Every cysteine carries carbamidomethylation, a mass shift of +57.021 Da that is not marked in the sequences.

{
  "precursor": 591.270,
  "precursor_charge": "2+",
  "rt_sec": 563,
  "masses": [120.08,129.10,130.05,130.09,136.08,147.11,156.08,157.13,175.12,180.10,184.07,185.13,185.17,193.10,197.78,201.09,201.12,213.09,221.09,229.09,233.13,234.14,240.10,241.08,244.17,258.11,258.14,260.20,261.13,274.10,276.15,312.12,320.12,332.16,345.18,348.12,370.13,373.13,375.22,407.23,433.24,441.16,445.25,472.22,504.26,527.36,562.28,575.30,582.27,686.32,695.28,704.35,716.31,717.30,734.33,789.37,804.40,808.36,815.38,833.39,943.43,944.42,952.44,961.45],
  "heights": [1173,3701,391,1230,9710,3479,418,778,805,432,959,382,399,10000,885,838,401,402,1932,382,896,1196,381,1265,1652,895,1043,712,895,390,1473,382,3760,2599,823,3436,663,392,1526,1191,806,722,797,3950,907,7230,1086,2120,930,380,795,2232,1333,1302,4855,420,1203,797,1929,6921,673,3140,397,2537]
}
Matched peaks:
129.10: y_1-H2O
130.09: y_1-NH3
136.08: immonium Y
147.11: y_1
193.10: a_2
201.09: EA internal
221.09: b_2
240.10: QE-H2O internal
258.11: QE internal
258.14: y_2-H2O
276.15: y_2
375.22: y_3
472.22: y_8-H2O(2+)
504.26: y_4
575.30: y_5
704.35: y_6
815.38: y_7-H2O
833.39: y_7
943.43: y_8-H2O
944.42: y_8-NH3
961.45: y_8
Proposed sequence: GYQEEAEVEK 0.99
Mods: none
Chemical formula: C50H76N12O21
Bonds covered: 8 of 9
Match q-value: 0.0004

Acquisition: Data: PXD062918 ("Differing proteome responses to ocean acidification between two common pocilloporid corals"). The sample analysed here came from Stylophora pistillata. Recorded for this sample: material: whole body tissue; treatment: seawater pCO2 ~480 ppm (control); time: 62 days; medium: seawater at 28 C; method: Q Exactive HF, label-free. The peptides result from digestion with trypsin. These are HCD spectra.